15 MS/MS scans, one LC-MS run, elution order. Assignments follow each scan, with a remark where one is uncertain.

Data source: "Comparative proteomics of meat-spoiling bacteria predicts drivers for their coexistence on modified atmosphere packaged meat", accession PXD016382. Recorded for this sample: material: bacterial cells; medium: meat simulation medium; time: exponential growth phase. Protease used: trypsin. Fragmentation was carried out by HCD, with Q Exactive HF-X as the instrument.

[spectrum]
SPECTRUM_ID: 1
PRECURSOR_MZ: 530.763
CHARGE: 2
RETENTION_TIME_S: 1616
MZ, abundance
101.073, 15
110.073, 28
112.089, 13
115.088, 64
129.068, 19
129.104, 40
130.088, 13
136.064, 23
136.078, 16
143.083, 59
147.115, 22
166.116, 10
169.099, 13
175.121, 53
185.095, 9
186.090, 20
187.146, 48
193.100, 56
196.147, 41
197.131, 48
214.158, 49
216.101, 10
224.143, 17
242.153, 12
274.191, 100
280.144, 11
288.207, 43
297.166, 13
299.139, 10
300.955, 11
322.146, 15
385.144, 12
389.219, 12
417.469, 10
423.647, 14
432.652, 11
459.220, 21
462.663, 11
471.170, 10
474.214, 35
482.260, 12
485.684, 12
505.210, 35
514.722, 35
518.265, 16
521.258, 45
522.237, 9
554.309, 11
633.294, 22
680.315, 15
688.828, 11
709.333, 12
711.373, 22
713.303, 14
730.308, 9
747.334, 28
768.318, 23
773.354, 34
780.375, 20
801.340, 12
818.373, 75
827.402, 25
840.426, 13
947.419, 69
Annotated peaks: 175.121 [y1 +R], 274.191 [y2 +V], 389.219 [y3 +D], 518.265 [y4 +E], 633.294 [y5 +D], 747.334 [y6 +N], 818.373 [y7 +A], 242.153 [b2 +QI], 730.308 [y6-NH3], 224.143 [b2-H2O], 101.073 [a1], 214.158 [a2], 521.258 [p-H2O^2], 112.089 [Imm-R-NH3]
Peptide candidates:
1) QIANDEDVR selected as M+1 | 99%
Mods: none
Chemical formula: C42H70N14O18
Explained intensity: 29%
Taxon: Leuconostoc gasicomitatum
Neutral mass: 1059.511 Da (M+1 peak)

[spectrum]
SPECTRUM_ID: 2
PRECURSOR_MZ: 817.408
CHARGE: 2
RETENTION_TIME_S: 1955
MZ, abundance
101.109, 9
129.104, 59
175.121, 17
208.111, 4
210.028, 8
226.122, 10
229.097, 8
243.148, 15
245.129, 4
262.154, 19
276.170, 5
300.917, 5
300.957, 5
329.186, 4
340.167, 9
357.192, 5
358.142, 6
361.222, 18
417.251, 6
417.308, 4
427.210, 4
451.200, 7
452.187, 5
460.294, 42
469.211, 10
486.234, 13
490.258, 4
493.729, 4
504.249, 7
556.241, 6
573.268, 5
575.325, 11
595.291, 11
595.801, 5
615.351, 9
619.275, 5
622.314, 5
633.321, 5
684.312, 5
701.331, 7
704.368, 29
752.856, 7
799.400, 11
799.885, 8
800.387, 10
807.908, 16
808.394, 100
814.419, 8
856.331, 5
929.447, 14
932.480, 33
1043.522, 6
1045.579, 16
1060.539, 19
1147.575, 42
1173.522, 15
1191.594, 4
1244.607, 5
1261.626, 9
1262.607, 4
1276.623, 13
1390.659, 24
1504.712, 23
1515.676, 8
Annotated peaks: 175.121 [y1 +R], 262.154 [y2 +S], 361.222 [y3 +V], 460.294 [y4 +V], 575.325 [y5 +D], 704.368 [y6 +E], 932.480 [y8 +LD], 1060.539 [y9 +Q], 1147.575 [y10 +S], 1276.623 [y11 +E], 1390.659 [y12 +N], 1504.712 [y13 +N], 752.856 [y13^2], 243.148 [b2 +KN], 357.192 [b3 +N], 486.234 [b4 +E], 573.268 [b5 +S], 701.331 [b6 +Q], 814.419 [b7 +L], 929.447 [b8 +D], 1173.522 [b10 +ED], 245.129 [y2-NH3], 1043.522 [y9-NH3], 226.122 [b2-NH3], 340.167 [b3-NH3], 469.211 [b4-NH3], 556.241 [b5-NH3], 684.312 [b6-NH3], 101.109 [a1], 807.908 [p-H2O^2], 808.394 [p-NH3^2], 229.097 [internal NN], 329.186 [internal SQL], 358.142 [internal NNE]
Peptide candidates:
1) KNNESQLDEDVVSR selected as M+1 | 99%
Mods: none
Chemical formula: C65H109N21O28
Explained intensity: 70%
Taxon: Leuconostoc gasicomitatum
Neutral mass: 1632.801 Da (M+1 peak)

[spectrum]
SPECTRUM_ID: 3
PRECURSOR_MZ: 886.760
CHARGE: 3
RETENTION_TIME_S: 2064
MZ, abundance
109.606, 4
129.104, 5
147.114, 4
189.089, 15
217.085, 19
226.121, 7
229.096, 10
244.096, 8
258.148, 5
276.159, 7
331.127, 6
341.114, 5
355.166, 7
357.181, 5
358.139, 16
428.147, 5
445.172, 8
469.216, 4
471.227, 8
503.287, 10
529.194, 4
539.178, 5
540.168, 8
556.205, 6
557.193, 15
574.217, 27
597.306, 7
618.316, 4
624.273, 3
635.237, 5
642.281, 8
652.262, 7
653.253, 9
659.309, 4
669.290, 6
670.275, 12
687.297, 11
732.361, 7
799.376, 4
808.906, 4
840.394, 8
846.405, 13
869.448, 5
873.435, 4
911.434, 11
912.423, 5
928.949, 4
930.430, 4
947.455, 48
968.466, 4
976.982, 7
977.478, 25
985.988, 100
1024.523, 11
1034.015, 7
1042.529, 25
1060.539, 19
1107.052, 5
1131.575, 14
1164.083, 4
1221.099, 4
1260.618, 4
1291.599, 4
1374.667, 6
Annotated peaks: 147.114 [y1 +K], 276.159 [y2 +E], 503.287 [y4 +NI], 618.316 [y5 +D], 732.361 [y6 +N], 846.405 [y7 +N], 947.455 [y8 +T], 1060.539 [y9 +I], 1131.575 [y10 +A], 1260.618 [y11 +E], 1374.667 [y12 +N], 808.906 [y14^2 +NK], 873.435 [y15^2 +E], 985.988 [y17^2 +PQ], 1042.529 [y18^2 +L], 1107.052 [y19^2 +E], 1164.083 [y20^2 +N], 1221.099 [y21^2 +N], 217.085 [b2 +SE], 331.127 [b3 +N], 445.172 [b4 +N], 574.217 [b5 +E], 687.297 [b6 +L], 912.423 [b8 +PQ], 129.104 [y1-H2O], 258.148 [y2-H2O], 930.430 [y8-NH3], 928.949 [y16-NH3^2], 976.982 [y17-H2O^2], 977.478 [y17-NH3^2], 1034.015 [y18-NH3^2], 428.147 [b4-NH3], 556.205 [b5-H2O], 557.193 [b5-NH3], 669.290 [b6-H2O], 670.275 [b6-NH3], 189.089 [a2], 659.309 [a6], 226.121 [internal PQ], 229.096 [internal NN], 244.096 [internal EN], 355.166 [internal PQE], 357.181 [internal NEL], 358.139 [internal ENN], 471.227 [internal NNEL], 597.306 [internal PQENK]
Peptide candidates:
1) SENNELPQENKNEAITNNDNIEK selected as M+1 | 99%
Mods: none
Chemical formula: C107H173N33O46
Explained intensity: 83%
Taxon: Leuconostoc gasicomitatum
Neutral mass: 2657.258 Da (M+1 peak)

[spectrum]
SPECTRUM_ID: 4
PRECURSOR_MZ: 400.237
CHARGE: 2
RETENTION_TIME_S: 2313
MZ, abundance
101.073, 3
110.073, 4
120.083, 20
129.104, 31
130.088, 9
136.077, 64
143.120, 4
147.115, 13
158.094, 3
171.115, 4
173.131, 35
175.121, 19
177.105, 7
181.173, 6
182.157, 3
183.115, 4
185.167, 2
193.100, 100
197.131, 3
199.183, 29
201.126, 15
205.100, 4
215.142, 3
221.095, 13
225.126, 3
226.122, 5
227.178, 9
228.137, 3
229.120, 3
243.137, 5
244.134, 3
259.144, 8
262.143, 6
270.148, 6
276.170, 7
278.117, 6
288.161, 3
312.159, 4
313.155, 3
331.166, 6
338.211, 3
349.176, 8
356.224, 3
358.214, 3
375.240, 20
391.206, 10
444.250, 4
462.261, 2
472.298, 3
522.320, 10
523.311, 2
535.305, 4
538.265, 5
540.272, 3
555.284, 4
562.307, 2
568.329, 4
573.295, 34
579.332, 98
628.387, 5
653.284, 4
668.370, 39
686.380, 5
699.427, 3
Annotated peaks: 147.115 [y1 +K], 262.143 [y2 +D], 349.176 [y3 +S], 462.261 [y4 +L], 573.295 [y5 +E(-h2o)], 686.380 [y6 +L], 227.178 [b2 +IL], 338.211 [b3 +E(-h2o)], 129.104 [y1-H2O], 130.088 [y1-NH3], 244.134 [y2-H2O], 331.166 [y3-H2O], 444.250 [y4-H2O], 555.284 [y5-H2O], 668.370 [y6-H2O], 199.183 [a2], 312.159 [internal E(-h2o)LS]
Peptide candidates:
1) ILE(-h2o)LSDK | 50%
2) ILELS(-h2o)DK | 25%
3) ILELSD(-h2o)K | 15%
The doubt is over which residue is modified.
Neutral mass: 798.459 Da

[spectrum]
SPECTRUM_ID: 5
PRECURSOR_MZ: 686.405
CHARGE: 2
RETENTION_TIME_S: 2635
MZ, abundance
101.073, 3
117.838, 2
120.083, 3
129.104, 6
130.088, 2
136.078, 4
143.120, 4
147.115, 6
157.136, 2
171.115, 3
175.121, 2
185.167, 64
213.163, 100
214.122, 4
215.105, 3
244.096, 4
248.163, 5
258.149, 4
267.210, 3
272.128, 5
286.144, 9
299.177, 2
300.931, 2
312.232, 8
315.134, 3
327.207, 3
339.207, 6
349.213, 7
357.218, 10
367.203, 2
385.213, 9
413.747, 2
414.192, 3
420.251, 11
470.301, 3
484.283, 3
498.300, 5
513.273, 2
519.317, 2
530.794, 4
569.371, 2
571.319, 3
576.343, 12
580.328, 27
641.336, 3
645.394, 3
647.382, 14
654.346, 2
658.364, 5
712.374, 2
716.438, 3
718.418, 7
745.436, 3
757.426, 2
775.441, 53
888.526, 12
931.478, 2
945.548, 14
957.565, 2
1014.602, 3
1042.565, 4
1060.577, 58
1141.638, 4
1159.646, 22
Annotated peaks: 147.115 [y1 +K], 248.163 [y2 +T], 349.213 [y3 +T], 420.251 [y4 +A], 519.317 [y5 +V], 576.343 [y6 +G], 647.382 [y7 +A], 718.418 [y8 +A], 775.441 [y9 +G], 888.526 [y10 +I], 945.548 [y11 +G], 1060.577 [y12 +N(deam)], 530.794 [y12^2], 1159.646 [y13 +V], 580.328 [y13^2], 213.163 [b2 +VL], 312.232 [b3 +V], 484.283 [b5 +N(deam)G], 129.104 [y1-H2O], 130.088 [y1-NH3], 757.426 [y9-H2O], 1042.565 [y12-H2O], 1141.638 [y13-H2O], 571.319 [y13-H2O^2], 185.167 [a2], 143.120 [internal GI-CO], 171.115 [internal GI], 215.105 [internal VN(deam)], 272.128 [internal VN(deam)G], 286.144 [internal N(deam)GI], 299.177 [internal GIGA], 385.213 [internal LVN(deam)G]
Peptide candidates:
1) VLVN(deam)GIGAAGVATTK | 99%
Mods: deamidation on N4
Chemical formula: C60H106N16O20
Explained intensity: 83%
Neutral mass: 1370.795 Da

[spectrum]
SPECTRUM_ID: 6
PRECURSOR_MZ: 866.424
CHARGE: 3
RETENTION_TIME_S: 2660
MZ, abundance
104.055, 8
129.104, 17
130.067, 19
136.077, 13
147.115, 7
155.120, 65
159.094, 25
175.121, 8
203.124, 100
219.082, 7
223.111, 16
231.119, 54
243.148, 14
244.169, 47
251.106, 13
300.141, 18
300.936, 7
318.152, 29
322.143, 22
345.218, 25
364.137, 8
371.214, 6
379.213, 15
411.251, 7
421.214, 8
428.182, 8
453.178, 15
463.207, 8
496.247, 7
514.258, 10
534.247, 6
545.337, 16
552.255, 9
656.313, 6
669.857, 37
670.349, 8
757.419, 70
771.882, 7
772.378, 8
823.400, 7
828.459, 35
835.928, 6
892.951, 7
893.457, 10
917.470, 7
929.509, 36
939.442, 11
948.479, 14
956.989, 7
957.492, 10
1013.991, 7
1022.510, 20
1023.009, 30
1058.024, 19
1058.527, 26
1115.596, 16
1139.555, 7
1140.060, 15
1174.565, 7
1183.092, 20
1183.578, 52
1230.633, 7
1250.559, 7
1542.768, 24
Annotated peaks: 147.115 [y1 +K], 244.169 [y2 +P], 345.218 [y3 +T], 545.337 [y5 +TV], 757.419 [y7 +PD], 379.213 [y7^2], 828.459 [y8 +A], 929.509 [y9 +T], 1115.596 [y10 +W], 1542.768 [y14], 771.882 [y14^2], 835.928 [y15^2 +K], 892.951 [y16^2 +N], 956.989 [y17^2 +Q], 1022.510 [y18^2 +M], 1058.024 [y19^2 +A], 1139.555 [y20^2 +Y], 231.119 [b2 +VM], 318.152 [b3 +S], 552.255 [b5 +YA], 129.104 [y1-H2O], 948.479 [y17-NH3^2], 1013.991 [y18-NH3^2], 1174.565 [y21-NH3^2], 300.141 [b3-H2O], 463.207 [b4-H2O], 534.247 [b5-H2O], 203.124 [a2], 219.082 [internal MS], 223.111 [internal SY-CO], 243.148 [internal NK], 251.106 [internal SY], 322.143 [internal SYA], 428.182 [internal PNTD], 514.258 [internal PDTVT], 104.055 [Imm-M], 136.077 [Imm-Y], 159.094 [Imm-W], 772.378 [y14^2 13C], 893.457 [y16^2 13C], 957.492 [y17^2 13C], 1023.009 [y18^2 13C], 1058.527 [y19^2 13C], 1140.060 [y20^2 13C]
Peptide candidates:
1) VMSYAMQNKPNTDWTAPDTVTPK selected as M+2 | 90%
2) VMSYAMQN(deam)KPNTDWTAPDTVTPK selected as M+1 | 5%
A deamidated peptide is hard to tell from a heavier isotope of the unmodified one.
Mods: none
Chemical formula: C113H175N29O37S2
Explained intensity: 73%
Neutral mass: 2596.250 Da (M+2 peak)

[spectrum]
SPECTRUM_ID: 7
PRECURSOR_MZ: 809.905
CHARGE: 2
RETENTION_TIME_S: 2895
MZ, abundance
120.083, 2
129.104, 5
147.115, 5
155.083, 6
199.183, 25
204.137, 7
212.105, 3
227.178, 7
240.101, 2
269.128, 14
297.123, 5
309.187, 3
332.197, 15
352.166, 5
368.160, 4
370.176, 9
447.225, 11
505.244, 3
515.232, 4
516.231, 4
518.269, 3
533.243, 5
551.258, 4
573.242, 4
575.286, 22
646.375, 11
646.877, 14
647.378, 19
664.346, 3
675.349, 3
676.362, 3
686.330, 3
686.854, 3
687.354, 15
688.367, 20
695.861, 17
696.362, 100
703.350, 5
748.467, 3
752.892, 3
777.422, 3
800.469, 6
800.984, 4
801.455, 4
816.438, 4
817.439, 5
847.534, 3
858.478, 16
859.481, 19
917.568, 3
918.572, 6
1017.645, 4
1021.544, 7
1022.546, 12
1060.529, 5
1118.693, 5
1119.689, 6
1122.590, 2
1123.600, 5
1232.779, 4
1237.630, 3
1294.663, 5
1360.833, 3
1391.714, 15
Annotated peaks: 147.115 [y1 +K], 551.258 [y5], 664.346 [y6 +I], 777.422 [y7 +I], 212.105 [b2 +NP], 129.104 [y1-H2O], 533.243 [y5-H2O]
Peptide candidates:
1) NPDSAENIIIMTGDK selected as M+1 | 70%
2) another sequence or form | 30%
Neutral mass: 1617.795 Da (M+1 peak)

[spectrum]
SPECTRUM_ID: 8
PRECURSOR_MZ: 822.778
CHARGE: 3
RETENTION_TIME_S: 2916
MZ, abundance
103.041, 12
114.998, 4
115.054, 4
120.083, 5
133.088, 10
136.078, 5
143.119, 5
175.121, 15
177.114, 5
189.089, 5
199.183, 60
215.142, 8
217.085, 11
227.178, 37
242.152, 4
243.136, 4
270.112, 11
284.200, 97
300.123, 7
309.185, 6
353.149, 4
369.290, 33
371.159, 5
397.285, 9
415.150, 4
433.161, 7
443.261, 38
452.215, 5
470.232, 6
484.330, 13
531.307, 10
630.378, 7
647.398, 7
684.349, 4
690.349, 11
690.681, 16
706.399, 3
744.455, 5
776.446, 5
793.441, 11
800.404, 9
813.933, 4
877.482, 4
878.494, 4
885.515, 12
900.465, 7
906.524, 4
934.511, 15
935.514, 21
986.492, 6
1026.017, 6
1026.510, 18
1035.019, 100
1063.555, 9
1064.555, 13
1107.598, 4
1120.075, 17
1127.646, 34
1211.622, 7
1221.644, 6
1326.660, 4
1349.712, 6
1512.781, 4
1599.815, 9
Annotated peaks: 175.121 [y1 +R], 531.307 [y4 +NNK], 630.378 [y5 +V], 793.441 [y6 +Y], 906.524 [y7 +L], 1107.598 [y9 +SN], 1221.644 [y10 +N], 1349.712 [y11 +Q], 1512.781 [y12 +Y], 1599.815 [y13 +S], 800.404 [y13^2], 900.465 [y15^2 +TV], 986.492 [y17^2 +GD], 1035.019 [y18^2 +P], 1120.075 [y20^2 +GL], 227.178 [b2 +II], 284.200 [b3 +G], 397.285 [b4 +L], 1026.017 [y18-H2O^2], 1026.510 [y18-NH3^2], 199.183 [a2], 369.290 [a4], 189.089 [internal DT-CO], 217.085 [internal DT], 270.112 [internal PGD], 371.159 [internal PGDT], 470.232 [internal PGDTV], 136.078 [Imm-Y]
Peptide candidates:
1) IIGLPGDTVSYQNSNLYVNNKR selected as M+1 | 99%
Mods: none
Chemical formula: C108H173N31O35
Explained intensity: 62%
Taxon: Leuconostoc gasicomitatum
Neutral mass: 2465.312 Da (M+1 peak)

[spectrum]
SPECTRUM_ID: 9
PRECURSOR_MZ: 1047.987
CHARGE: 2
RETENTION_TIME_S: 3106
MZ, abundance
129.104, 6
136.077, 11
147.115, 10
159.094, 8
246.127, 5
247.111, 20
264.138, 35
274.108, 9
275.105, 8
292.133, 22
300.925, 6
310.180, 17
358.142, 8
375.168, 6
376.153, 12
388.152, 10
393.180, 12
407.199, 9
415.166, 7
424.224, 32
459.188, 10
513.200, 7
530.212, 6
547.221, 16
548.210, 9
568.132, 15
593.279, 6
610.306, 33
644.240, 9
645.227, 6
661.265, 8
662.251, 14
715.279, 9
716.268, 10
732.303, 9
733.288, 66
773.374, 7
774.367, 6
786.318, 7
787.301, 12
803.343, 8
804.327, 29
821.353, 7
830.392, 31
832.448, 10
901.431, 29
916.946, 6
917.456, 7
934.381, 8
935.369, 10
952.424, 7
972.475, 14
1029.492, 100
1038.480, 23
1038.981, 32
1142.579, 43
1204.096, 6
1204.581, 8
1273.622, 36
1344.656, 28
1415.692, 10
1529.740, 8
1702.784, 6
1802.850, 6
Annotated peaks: 147.115 [y1 +K], 310.180 [y2 +Y], 424.224 [y3 +N], 610.306 [y4 +W], 773.374 [y5 +Y], 830.392 [y6 +G], 901.431 [y7 +A], 972.475 [y8 +A], 1029.492 [y9 +G], 1142.579 [y10 +I], 1273.622 [y11 +M], 1344.656 [y12 +A], 1415.692 [y13 +A], 1529.740 [y14 +N], 1802.850 [y17 +TGD], 292.133 [b2 +QY], 393.180 [b3 +T], 821.353 [b8], 129.104 [y1-H2O], 407.199 [y3-NH3], 593.279 [y4-NH3], 275.105 [b2-NH3], 375.168 [b3-H2O], 376.153 [b3-NH3], 547.221 [b5-H2O], 548.210 [b5-NH3], 661.265 [b6-H2O], 662.251 [b6-NH3], 732.303 [b7-H2O], 733.288 [b7-NH3], 803.343 [b8-H2O], 804.327 [b8-NH3], 934.381 [b9-H2O], 935.369 [b9-NH3], 264.138 [a2], 1038.480 [p-H2O^2], 1038.981 [p-NH3^2], 274.108 [internal TGD], 358.142 [internal GDNA], 388.152 [internal TGDN], 136.077 [Imm-Y], 159.094 [Imm-W]
Peptide candidates:
1) QYTGDNAAMIGAAGYWNYK selected as M+1 | 99%
Mods: none
Chemical formula: C94H132N24O29S
Explained intensity: 81%
Taxon: Leuconostoc gasicomitatum
Neutral mass: 2093.959 Da (M+1 peak)

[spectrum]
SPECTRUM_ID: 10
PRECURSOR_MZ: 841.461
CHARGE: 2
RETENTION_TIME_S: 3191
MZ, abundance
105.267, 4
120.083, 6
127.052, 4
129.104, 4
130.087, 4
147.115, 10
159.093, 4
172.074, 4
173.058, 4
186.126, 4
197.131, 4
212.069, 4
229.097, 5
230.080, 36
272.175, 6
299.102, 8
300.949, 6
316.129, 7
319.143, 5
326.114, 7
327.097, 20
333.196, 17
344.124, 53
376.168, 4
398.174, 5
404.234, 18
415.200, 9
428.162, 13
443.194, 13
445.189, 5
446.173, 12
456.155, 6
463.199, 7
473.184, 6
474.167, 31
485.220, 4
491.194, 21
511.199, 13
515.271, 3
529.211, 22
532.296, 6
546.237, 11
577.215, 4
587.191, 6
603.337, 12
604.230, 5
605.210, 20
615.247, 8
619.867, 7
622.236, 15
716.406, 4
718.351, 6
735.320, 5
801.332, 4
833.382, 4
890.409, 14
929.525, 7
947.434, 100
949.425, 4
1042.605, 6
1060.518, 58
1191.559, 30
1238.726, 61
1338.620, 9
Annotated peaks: 272.175 [y2 +PR], 716.406 [y6], 929.525 [y8 +NV], 1042.605 [y9 +I], 1238.726 [y11 +PV], 619.867 [y11^2], 230.080 [b2 +DN], 344.124 [b3 +N], 443.194 [b4 +V], 212.069 [b2-H2O], 326.114 [b3-H2O], 327.097 [b3-NH3], 316.129 [a3], 415.200 [a4]
Peptide candidates:
1) DNNVPVINVTETIPR selected as M+1 | 85%
2) another sequence or form | 15%
Mods: none
Chemical formula: C72H121N21O25
Explained intensity: 29%
Neutral mass: 1680.907 Da (M+1 peak)

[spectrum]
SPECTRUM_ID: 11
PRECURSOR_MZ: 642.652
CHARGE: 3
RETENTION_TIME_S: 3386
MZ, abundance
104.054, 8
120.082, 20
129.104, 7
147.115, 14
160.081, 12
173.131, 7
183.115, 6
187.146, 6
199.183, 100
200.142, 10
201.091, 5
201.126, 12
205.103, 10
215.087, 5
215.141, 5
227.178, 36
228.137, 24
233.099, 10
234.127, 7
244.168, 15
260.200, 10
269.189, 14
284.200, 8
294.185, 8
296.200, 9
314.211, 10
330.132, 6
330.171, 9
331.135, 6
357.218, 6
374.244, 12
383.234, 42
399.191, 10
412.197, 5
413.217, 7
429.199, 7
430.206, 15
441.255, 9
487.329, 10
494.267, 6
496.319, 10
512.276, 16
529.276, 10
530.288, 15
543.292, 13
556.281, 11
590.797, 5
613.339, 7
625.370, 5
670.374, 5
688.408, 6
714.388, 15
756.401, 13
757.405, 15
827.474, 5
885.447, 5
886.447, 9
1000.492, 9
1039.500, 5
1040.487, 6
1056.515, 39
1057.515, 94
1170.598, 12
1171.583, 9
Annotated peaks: 147.115 [y1 +K], 413.217 [y3 +HE], 613.339 [y5 +SL], 714.388 [y6 +T], 827.474 [y7 +L], 1171.583 [y10 +DND], 233.099 [b2 +MT], 129.104 [y1-H2O], 215.087 [b2-H2O], 205.103 [a2], 104.054 [Imm-M], 120.082 [Imm-F]
Peptide candidates:
1) MTINFFDNDLTSLHEK selected as M+1 | 90%
Mods: none
Chemical formula: C85H129N21O28S
Explained intensity: 13%
Neutral mass: 1924.934 Da (M+1 peak)

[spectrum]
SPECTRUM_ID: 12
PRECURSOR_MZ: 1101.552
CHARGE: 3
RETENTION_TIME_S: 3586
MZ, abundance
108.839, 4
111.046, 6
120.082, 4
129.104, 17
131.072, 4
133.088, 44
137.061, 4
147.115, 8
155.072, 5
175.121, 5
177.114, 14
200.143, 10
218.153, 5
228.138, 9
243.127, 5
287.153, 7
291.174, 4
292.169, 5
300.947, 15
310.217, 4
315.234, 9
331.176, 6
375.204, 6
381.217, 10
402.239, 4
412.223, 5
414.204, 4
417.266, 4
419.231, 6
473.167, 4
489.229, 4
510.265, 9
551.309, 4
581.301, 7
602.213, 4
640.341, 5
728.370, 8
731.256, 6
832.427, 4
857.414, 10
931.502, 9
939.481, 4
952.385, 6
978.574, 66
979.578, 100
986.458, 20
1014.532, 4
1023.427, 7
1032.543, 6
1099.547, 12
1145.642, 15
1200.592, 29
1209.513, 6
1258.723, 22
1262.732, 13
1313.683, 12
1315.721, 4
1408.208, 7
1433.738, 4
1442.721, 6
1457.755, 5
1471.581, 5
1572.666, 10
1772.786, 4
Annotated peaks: 147.115 [y1 +K], 218.153 [y2 +A], 381.217 [y3 +Y], 510.265 [y4 +E], 581.301 [y5 +A], 728.370 [y6 +F], 857.414 [y7 +E], 986.458 [y8 +E], 1099.547 [y9 +L], 1200.592 [y10 +T], 1313.683 [y11 +I], 1442.721 [y12 +E], 292.169 [b2 +KY], 832.427 [b7], 931.502 [b8 +V], 1032.543 [b9 +T], 1145.642 [b10 +L], 1258.723 [b11 +I], 129.104 [y1-H2O], 200.143 [y2-H2O], 1014.532 [b9-H2O], 412.223 [internal PVNT], 414.204 [internal IGQD], 640.341 [internal PVNTEV], 120.082 [Imm-F]
Peptide candidates:
1) KYPVNTEVTLIGQDGDEEITLEEFAEYAK selected as M+1 | 80%
2) KYPVNTEVTLIGQDGDEEITIEEFAEYAK selected as M+1 | 20%
The I/L forms fit the peaks equally well.
Neutral mass: 3301.634 Da (M+1 peak)

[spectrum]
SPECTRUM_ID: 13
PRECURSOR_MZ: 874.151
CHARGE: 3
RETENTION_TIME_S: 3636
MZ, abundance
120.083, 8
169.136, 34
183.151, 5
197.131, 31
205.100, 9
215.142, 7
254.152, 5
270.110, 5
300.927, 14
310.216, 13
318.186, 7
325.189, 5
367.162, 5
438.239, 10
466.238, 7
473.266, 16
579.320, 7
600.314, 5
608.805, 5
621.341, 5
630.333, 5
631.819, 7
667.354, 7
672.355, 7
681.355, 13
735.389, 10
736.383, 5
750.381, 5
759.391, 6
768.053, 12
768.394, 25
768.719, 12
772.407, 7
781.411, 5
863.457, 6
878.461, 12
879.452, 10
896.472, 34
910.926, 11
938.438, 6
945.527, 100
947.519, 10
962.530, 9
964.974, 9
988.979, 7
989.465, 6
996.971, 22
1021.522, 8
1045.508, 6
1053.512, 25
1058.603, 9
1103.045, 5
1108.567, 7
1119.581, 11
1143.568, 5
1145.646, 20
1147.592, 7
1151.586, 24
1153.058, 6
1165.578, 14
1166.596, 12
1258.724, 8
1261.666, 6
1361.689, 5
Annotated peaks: 621.341 [y5], 735.389 [y6 +N], 945.527 [y8 +PI], 473.266 [y8^2], 1058.603 [y9 +L], 1145.646 [y10 +S], 1258.724 [y11 +L], 896.472 [b8], 1108.567 [b10 +PD], 1165.578 [b11 +G], 631.819 [b12^2 +P], 1361.689 [b13 +V], 681.355 [b13^2], 781.411 [b15^2 +LS], 878.461 [b8-H2O], 879.452 [b8-NH3], 672.355 [b13-H2O^2], 772.407 [b15-H2O^2], 215.142 [a2], 169.136 [internal PV-CO], 197.131 [internal PV], 205.100 [internal GF], 254.152 [internal GPV], 270.110 [internal PDG], 310.216 [internal PVL], 318.186 [internal IGF], 325.189 [internal PIN], 367.162 [internal PDGP], 579.320 [internal PDGPVL], 120.083 [Imm-F]
Peptide candidates:
1) EIGFHLAQPDGPVLSLPINFQAQK selected as M+1 | 90%
Mods: none
Chemical formula: C121H187N31O34
Explained intensity: 56%
Taxon: Leuconostoc gasicomitatum
Neutral mass: 2619.431 Da (M+1 peak)

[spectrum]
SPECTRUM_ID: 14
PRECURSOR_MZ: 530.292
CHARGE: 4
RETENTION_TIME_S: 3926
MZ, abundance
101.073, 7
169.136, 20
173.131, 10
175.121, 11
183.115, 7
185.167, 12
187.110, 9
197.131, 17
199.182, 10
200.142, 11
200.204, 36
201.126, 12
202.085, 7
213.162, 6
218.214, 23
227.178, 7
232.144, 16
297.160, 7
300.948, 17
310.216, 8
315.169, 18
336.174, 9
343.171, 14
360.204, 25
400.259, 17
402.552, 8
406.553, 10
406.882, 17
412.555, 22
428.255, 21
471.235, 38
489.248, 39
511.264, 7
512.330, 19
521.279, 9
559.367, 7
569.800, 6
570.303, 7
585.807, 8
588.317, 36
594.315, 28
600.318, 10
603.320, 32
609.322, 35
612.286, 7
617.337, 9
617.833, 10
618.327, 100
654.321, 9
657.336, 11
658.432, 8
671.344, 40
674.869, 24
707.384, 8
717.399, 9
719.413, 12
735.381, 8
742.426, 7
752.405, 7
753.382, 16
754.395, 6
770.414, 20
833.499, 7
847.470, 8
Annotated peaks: none
Peptide candidates: no confident match
Neutral mass: 2117.139 Da

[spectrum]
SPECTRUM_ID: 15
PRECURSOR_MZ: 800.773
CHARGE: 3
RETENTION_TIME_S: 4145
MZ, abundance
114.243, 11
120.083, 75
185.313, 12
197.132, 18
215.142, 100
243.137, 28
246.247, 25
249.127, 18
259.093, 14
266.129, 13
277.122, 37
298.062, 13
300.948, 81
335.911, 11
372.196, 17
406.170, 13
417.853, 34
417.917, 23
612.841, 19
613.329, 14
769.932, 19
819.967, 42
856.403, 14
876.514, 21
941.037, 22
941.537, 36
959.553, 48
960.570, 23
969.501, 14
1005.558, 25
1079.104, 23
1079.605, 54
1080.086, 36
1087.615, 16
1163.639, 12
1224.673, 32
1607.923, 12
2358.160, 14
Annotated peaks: 959.553 [y8], 1087.615 [y9 +Q], 1224.673 [y10 +H], 612.841 [y10^2], 819.967 [y14^2], 876.514 [y15^2 +L], 941.037 [y16^2 +E], 1005.558 [y17^2 +E], 1079.104 [y18^2 +F], 243.137 [b2 +EI], 372.196 [b3-H2O], 215.142 [a2], 249.127 [internal FE-CO], 259.093 [internal EE], 266.129 [internal HQ], 277.122 [internal FE], 120.083 [Imm-F], 941.537 [y16^2 13C], 1079.605 [y18^2 13C]
Peptide candidates:
1) EIFEELTTLVHQPAIWFVAR selected as M+1 | 90%
Mods: none
Chemical formula: C114H171N27O30
Explained intensity: 62%
Taxon: Leuconostoc gasicomitatum
Neutral mass: 2399.297 Da (M+1 peak)